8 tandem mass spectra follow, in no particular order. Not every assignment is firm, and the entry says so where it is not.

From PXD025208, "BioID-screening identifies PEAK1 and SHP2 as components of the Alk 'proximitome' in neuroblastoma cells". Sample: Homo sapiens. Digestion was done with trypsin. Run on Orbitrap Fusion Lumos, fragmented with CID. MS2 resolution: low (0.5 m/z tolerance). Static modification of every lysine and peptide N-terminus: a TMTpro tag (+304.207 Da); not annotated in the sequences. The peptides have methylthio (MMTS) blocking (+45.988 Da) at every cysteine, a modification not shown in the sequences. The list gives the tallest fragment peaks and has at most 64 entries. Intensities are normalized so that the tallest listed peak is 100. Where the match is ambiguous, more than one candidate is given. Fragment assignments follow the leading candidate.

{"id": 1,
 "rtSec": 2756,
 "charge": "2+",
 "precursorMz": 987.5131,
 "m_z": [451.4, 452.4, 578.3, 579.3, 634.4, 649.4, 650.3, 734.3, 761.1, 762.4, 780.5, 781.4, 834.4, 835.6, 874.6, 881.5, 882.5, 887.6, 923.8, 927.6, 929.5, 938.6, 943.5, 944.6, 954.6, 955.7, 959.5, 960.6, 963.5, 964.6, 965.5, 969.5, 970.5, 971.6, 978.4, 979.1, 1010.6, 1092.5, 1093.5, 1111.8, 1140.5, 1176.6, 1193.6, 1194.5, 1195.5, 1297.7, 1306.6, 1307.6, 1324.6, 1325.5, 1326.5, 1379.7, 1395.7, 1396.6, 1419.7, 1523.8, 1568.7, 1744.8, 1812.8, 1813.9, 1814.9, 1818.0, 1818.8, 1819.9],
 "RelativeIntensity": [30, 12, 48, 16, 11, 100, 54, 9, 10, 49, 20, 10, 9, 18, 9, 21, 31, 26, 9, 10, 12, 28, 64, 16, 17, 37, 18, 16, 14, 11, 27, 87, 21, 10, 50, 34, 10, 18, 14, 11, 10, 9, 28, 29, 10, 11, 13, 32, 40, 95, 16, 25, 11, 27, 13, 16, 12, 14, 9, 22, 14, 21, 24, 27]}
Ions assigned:
451.4,y1
452.4,y1 isotope
578.3,b3
579.3,b3 isotope
634.4,y8 2+
649.4,y3
650.3,y3 isotope
762.4,y4-H2O
780.5,y4
781.4,y4 isotope
834.4,b5
881.5,y5
963.5,b6
964.6,b6 isotope
978.4,precursor-H2O 2+
1010.6,y6
1092.5,b7
1093.5,b7 isotope
1176.6,b8-NH3
1193.6,b8
1306.6,b9-H2O
1307.6,b9-NH3
1324.6,b9
1395.7,y9
Assignment: TGDQQEETMPTK picked at isotope +1
Confidence in the match: 99%
Theoretical neutral mass: 1972.0069 Da; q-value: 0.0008; Protein: Mitotic checkpoint serine/threonine-protein kinase BUB1 beta (BUB1B, O60566); Measured neutral mass: 1973.012 Da (M+1 peak)

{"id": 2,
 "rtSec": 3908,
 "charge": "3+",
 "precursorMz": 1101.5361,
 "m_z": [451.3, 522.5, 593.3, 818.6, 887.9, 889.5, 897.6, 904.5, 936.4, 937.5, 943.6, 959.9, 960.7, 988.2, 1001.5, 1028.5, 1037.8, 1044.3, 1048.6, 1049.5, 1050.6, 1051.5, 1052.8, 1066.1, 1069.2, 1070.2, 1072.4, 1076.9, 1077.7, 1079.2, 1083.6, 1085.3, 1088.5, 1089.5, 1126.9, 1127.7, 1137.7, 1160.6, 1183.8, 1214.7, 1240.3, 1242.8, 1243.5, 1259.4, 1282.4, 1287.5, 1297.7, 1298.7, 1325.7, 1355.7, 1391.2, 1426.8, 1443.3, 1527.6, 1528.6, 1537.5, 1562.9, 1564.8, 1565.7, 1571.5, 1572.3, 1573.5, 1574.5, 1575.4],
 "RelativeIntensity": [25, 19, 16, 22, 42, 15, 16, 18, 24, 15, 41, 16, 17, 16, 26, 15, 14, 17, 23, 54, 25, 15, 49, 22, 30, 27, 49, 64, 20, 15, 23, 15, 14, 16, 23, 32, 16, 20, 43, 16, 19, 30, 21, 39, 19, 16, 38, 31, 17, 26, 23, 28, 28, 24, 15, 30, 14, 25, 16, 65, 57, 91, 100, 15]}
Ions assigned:
451.3,y1
522.5,y2
887.9,b11 2+
936.4,b6
937.5,b6 isotope
988.2,b13 2+
1049.5,y7
1050.6,y7 isotope
1052.8,b14 2+
1126.9,b15 2+
1183.8,y16 2+
1240.3,b17 2+
1527.6,y11
1528.6,y11 isotope
Assignment: LSTSQDAACKDAEECPETAEAK picked at isotope +1
Confidence in the match: 90%
Theoretical neutral mass: 3300.5804 Da; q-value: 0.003; Protein: Serine/threonine-protein phosphatase 6 regulatory subunit 3 (PPP6R3, Q5H9R7); Measured neutral mass: 3301.586 Da (M+1 peak)

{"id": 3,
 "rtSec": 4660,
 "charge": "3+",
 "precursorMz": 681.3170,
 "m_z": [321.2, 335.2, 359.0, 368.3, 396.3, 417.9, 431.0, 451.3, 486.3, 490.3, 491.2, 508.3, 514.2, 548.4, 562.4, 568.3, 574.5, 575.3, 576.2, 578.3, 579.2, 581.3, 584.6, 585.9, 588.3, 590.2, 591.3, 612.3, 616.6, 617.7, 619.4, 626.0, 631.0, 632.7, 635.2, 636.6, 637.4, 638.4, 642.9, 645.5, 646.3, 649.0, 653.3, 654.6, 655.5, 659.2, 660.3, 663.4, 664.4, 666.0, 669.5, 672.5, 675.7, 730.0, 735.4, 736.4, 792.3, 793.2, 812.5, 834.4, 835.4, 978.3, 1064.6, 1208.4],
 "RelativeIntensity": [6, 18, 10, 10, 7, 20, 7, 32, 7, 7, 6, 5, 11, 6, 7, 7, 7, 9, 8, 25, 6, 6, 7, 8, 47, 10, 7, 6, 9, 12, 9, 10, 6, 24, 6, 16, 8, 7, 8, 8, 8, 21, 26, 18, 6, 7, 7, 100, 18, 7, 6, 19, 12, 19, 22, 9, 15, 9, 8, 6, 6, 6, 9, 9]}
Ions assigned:
368.3,b4 2+
548.4,y4
626.0,b8 2+
645.5,y10-H2O 2+
659.2,y5-H2O
735.4,b4
736.4,b4 isotope
792.3,y6
793.2,y6 isotope
812.5,b11 2+
834.4,b5
978.3,y7
1064.6,b7
1208.4,y9
Assignment: TETVVDDWDEEFD(-18.01)R
Confidence in the match: 30%
Competing matches: TETVVDDWDEE(-18.01)FDR [5%]; another sequence or form [65%]
Measured neutral mass: 2040.929 Da

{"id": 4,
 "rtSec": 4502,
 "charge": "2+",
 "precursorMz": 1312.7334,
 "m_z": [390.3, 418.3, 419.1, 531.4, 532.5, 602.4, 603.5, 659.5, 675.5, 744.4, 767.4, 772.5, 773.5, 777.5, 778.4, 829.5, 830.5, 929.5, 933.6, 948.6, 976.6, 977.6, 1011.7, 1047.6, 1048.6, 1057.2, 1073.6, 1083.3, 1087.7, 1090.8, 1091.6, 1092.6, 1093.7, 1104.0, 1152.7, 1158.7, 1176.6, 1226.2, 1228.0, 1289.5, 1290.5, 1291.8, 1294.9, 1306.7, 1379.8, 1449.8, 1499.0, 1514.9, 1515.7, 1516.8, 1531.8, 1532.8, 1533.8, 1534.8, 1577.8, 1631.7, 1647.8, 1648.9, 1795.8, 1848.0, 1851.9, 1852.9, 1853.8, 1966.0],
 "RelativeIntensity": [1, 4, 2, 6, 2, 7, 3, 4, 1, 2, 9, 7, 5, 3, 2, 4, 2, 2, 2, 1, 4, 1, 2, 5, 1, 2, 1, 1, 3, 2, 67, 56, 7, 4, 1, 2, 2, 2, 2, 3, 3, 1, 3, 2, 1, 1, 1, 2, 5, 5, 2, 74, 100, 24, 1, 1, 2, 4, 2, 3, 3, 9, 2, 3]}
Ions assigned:
390.3,a1
418.3,b1
531.4,b2
532.5,b2 isotope
602.4,b3
603.5,b3 isotope
659.5,b4
767.4,y10 2+
772.5,b5
777.5,y4
829.5,b6
830.5,b6 isotope
976.6,b7
977.6,b7 isotope
1047.6,y6
1048.6,y6 isotope
1073.6,b8-H2O
1087.7,b17 2+
1091.6,b8
1092.6,b8 isotope
1104.0,y17 2+
1515.7,y10-H2O
1516.8,y10-NH3
1533.8,y10
1534.8,y10 isotope
1648.9,y11
1848.0,b14
1852.9,y13
1853.8,y13 isotope
1966.0,y14
Assignment: ILAGLGFDPEMQ(+0.98)NRPTQK
Confidence in the match: 45%
Competing matches: ILAGLGFDPEMQN(+0.98)RPTQK [45%]
Protein: ATP-binding cassette sub-family F member 1 (ABCF1, Q8NE71); Measured neutral mass: 2623.452 Da

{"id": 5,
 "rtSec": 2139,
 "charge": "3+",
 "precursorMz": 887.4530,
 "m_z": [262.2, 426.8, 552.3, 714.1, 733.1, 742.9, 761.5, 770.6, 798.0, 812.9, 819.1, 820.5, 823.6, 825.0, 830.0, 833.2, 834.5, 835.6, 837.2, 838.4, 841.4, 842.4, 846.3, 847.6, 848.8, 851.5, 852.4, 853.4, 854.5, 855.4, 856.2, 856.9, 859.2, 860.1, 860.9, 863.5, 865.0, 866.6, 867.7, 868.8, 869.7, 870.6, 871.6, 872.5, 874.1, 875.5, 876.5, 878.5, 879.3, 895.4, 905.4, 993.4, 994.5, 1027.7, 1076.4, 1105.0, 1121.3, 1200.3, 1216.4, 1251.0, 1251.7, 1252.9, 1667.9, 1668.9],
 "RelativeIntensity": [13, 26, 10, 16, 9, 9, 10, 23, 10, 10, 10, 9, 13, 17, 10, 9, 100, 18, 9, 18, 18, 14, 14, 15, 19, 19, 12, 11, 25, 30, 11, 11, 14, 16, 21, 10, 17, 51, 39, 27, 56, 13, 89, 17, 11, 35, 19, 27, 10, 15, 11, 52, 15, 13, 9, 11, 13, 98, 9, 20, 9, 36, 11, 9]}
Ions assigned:
262.2,y2
426.8,b2 2+
552.3,y12-H2O 2+
714.1,b10 2+
761.5,b11-H2O 2+
770.6,b11 2+
833.2,y19 2+
834.5,b12 2+
874.1,b13-H2O 2+
905.4,y21 2+
993.4,y11
994.5,y11 isotope
1121.3,y12
1200.3,b21 2+
1251.7,b8-NH3
1667.9,b12
1668.9,b12 isotope
Assignment: KDGSGGASGTLQPSSGGGSSN(+0.98)SR
Confidence in the match: 75%
Competing matches: another sequence or form [25%]
Measured neutral mass: 2659.337 Da

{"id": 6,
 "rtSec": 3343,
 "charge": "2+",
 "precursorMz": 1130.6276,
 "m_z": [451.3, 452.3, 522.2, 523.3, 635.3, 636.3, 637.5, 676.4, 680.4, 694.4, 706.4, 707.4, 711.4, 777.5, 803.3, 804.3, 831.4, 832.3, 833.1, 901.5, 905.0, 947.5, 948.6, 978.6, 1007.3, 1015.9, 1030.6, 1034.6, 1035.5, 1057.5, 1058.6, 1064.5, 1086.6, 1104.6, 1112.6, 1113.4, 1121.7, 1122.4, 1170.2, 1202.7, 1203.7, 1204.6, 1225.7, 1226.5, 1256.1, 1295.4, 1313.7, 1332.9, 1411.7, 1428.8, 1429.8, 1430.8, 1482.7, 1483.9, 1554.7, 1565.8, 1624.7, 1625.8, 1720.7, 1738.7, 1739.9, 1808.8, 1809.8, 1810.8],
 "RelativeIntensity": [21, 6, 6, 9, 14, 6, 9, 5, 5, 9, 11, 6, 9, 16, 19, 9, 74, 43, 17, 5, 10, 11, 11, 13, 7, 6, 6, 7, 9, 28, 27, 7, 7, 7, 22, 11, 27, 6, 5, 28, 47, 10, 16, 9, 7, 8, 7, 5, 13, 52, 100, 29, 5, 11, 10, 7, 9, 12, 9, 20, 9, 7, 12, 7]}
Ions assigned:
451.3,y1
452.3,y1 isotope
635.3,y3
636.3,y3 isotope
637.5,b3
676.4,b4-H2O
694.4,b4
706.4,y4
707.4,y4 isotope
777.5,y5
803.3,a5
831.4,b5
832.3,b5 isotope
905.0,b16 2+
947.5,y7
1034.6,y8
1057.5,b7
1202.7,y10
1225.7,b9
1226.5,b9 isotope
1313.7,y11-H2O
1411.7,y12-NH3
1428.8,y12
1482.7,b12
1565.8,y13
1624.7,b14
1808.8,b16
Assignment: SNMGHPEPASGLAALAK picked at isotope +1
Confidence in the match: 99%
Theoretical neutral mass: 2258.2338 Da; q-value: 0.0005; Protein: Fatty acid synthase (FASN, P49327); Measured neutral mass: 2259.241 Da (M+1 peak)

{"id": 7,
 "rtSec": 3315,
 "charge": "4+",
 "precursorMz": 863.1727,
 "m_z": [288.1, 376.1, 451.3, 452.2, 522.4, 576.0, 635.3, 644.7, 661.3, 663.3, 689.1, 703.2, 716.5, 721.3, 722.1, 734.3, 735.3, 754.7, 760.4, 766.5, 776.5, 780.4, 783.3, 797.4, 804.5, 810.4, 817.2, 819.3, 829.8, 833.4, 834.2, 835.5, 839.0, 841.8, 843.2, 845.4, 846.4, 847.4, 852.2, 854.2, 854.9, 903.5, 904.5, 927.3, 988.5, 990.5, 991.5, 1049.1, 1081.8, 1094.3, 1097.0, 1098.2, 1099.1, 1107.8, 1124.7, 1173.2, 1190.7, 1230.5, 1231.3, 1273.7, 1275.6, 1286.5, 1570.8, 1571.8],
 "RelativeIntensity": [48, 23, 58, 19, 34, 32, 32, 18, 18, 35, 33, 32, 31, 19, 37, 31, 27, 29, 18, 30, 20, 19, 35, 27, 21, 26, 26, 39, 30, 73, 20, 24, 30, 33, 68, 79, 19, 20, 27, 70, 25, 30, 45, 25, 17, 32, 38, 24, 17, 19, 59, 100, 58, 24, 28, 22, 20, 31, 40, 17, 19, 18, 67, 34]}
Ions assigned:
783.3,b13-H2O 2+
804.5,a6
817.2,y7 or y20-H3PO4 3+
839.0,precursor-H3PO4 4+
903.5,b7
904.5,y8
990.5,b8
1081.8,b16-H3PO4 2+
1173.2,y18-H2O 2+
1190.7,y11
1230.5,y19 2+
1273.7,b19 2+
Assignment: LSQAAGASPLS(+79.97)ESDKEDNGSEGQLTNR
Confidence in the match: 15%
Competing matches: LSQAAGASPLSES(+79.97)DKEDNGSEGQLTNR [10%]; LSQAAGAS(+79.97)PLSESDKEDNGSEGQLTNR [5%]; another sequence or form [70%]
Measured neutral mass: 3448.662 Da

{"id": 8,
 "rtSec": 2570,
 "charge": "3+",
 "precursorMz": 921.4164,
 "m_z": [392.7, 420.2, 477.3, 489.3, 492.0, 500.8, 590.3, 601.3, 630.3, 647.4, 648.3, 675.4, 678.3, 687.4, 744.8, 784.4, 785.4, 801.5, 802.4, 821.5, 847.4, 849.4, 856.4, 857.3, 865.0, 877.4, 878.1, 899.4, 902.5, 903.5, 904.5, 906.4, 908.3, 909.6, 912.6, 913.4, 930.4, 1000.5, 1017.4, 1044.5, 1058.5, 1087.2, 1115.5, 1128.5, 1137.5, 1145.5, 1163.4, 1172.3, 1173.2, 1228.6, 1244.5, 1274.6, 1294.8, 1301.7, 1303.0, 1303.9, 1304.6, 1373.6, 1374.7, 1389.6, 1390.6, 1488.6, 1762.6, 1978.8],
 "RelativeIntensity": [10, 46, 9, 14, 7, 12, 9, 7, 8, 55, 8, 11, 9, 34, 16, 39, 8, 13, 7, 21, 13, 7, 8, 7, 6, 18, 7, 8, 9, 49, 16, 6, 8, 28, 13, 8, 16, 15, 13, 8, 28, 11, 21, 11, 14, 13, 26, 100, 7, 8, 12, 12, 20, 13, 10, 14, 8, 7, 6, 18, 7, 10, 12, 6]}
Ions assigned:
392.7,y7 2+
420.2,b1
477.3,b2
489.3,y4
500.8,y9 2+
590.3,y5
630.3,y6-NH3
647.4,y6
648.3,y6 isotope
678.3,y12-H2O 2+
687.4,b4 or y12 2+
744.8,y13 2+
784.4,y7
785.4,y7 isotope
801.5,b5
802.4,b5 isotope
902.5,a6
930.4,b6
1000.5,y9
1017.4,b7
1058.5,b16 2+
1087.2,b17 2+
1115.5,y10
1128.5,b8-NH3 or b18-H2O 2+
1137.5,b18 2+
1145.5,b8
1172.3,y21 2+
1228.6,b20-H2O 2+
1244.5,y11
1274.6,b9
1294.8,b21 2+
1373.6,y12
1374.7,y12 isotope
1389.6,b10
1390.6,b10 isotope
1488.6,y13
1762.6,b13
1978.8,b15
Assignment: N(+0.98)GPLNESQEDEEDSEHGTSLNR
Confidence in the match: 98%
Theoretical neutral mass: 2761.2235 Da; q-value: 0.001; Protein: Serine/threonine-protein kinase TAO3 (TAOK3, Q9H2K8); Measured neutral mass: 2761.227 Da